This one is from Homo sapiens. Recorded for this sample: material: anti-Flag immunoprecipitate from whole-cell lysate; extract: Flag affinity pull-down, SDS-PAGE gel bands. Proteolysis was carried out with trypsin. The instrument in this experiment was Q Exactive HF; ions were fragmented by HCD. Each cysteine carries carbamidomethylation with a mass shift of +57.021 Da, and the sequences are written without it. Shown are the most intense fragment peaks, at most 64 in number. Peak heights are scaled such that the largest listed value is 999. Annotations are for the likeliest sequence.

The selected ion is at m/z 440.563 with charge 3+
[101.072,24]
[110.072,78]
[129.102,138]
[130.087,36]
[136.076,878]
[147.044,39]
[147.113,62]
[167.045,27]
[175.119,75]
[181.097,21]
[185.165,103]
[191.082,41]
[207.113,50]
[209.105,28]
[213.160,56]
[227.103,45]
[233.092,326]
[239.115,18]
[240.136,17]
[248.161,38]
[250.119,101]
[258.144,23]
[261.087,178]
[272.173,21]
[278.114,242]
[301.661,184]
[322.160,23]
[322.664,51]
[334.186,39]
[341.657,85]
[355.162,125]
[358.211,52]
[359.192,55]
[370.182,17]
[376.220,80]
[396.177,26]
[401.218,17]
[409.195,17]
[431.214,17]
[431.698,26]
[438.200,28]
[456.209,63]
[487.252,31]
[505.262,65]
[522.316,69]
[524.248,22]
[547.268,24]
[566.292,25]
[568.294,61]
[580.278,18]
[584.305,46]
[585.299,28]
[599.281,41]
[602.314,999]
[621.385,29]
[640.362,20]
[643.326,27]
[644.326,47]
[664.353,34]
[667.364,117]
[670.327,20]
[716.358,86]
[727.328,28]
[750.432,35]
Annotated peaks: y1-H2O (129.102) | a2 (185.165) | H immonium (110.072) | y1 (147.113) | b2 (213.160) | y3++ (207.113) | y5 (599.281) | y1-NH3 (130.087) | y2-H2O (258.144) | y4-H2O (524.248) | y6 (670.327)
Leading candidate: VLHAAASAGEHEK [0.90]
Modified residues: none
Formula: C56H90N18O19
Theoretical neutral mass: 1318.6630 Da
Explained intensity: 12%
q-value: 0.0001
Taxon: Homo sapiens
Measured neutral mass: 1318.667 Da
Residues whose order the peaks leave open: V1-L2, H3-S7, G9-E10, H11-E12